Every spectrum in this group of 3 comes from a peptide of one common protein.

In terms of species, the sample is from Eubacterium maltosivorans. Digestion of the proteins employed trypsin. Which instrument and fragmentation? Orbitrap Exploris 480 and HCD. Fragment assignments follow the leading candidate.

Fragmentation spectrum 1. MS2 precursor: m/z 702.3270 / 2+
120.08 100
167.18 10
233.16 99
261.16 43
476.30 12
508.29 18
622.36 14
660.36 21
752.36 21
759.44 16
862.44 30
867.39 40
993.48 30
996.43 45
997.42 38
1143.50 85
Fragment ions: 508.29 y4; 752.36 y6; 867.39 y7; 996.43 y8; 1143.50 y9; 261.16 b2; 233.16 a2; 120.08 Imm-F
Putative IDs:
* FLFEDDEYRVA (near certain, 99%)

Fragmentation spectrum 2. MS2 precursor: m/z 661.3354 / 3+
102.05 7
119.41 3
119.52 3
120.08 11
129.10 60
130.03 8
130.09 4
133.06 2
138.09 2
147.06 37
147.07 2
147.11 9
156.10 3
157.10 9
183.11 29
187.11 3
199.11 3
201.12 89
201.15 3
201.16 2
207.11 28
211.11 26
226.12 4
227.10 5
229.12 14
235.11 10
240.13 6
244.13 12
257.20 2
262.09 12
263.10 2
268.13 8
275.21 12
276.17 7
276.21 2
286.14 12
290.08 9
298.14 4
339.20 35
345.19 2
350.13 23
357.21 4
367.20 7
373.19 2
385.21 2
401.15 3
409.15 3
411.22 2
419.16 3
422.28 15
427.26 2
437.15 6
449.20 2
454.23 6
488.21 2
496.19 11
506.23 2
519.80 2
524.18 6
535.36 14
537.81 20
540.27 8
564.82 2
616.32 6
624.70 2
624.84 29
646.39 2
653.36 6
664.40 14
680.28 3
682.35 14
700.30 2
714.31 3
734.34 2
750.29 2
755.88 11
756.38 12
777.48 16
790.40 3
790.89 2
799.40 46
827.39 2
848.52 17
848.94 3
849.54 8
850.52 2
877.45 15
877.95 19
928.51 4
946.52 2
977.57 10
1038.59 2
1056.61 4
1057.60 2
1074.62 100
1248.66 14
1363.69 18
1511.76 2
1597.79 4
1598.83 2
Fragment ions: 147.11 y1; 275.21 y2; 422.28 y3; 535.36 y4; 664.40 y5; 777.48 y6; 848.52 y7; 977.57 y8; 1074.62 y9; 537.81 y9++; 1248.66 y10; 624.84 y10++; 1363.69 y11; 682.35 y11++; 755.88 y12++; 1597.79 y13; 799.40 y13++; 848.94 y14++; 877.45 y15++; 229.12 b2; 286.14 b3; 385.21 b4; 129.10 y1-H2O; 130.09 y1-NH3; 257.20 y2-H2O; 646.39 y5-H2O; 1056.61 y9-H2O; 616.32 y10-NH3++; 790.40 y13-H2O++; 790.89 y13-NH3++; 211.11 b2-H2O; 268.13 b3-H2O; 367.20 b4-H2O; 454.23 b5-H2O; 102.05 a1; 201.12 a2; 357.21 a4; 157.10 int(VG); 187.11 int(VS); 199.11 int(PE-CO); 207.11 int(SF-CO); 226.12 int(GVS-H2O); 227.10 int(PE); 235.11 int(SF); 244.13 int(GVS); 262.09 int(DC(pam)-CO); 263.10 int(FD); 276.17 int(FK); 290.08 int(DC(pam)); 298.14 int(PEA); 350.13 int(SFD); 401.15 int(C(pam)PE); 411.22 int(PEAL); 427.26 int(ALEI); 437.15 int(FDC(pam)); 449.20 int(VSFD); 524.18 int(SFDC(pam)); 540.27 int(PEALE); 120.08 Imm-F; 756.38 y12++ iso1; 877.95 y15++ iso1
Putative IDs:
* EVGVSFDC(pam)PEALEIFKK (very likely, 90%)

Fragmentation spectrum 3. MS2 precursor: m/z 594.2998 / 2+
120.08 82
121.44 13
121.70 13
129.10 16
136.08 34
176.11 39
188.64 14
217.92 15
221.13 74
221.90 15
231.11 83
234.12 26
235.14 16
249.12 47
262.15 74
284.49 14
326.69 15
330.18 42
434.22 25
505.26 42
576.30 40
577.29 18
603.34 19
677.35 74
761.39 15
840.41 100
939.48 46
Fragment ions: 434.22 y4; 505.26 y5; 576.30 y6; 677.35 y7; 840.41 y8; 939.48 y9; 249.12 b2; 129.10 y1-H2O; 231.11 b2-H2O; 330.18 b3-H2O; 221.13 a2; 120.08 Imm-F; 136.08 Imm-Y
Putative IDs:
* FTVYTAAGETK (near certain, 99%)

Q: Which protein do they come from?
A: Trimethylamine methyltransferase (CPZ25_013865, A0A4P9C9U6).

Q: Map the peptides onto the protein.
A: EVGVSFDCPEALEIFKK (30-46), FTVYTAAGETK (74-84), FLFEDDEYRVA (102-112).

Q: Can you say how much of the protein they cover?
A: 39 of the 485 residues, or 8%.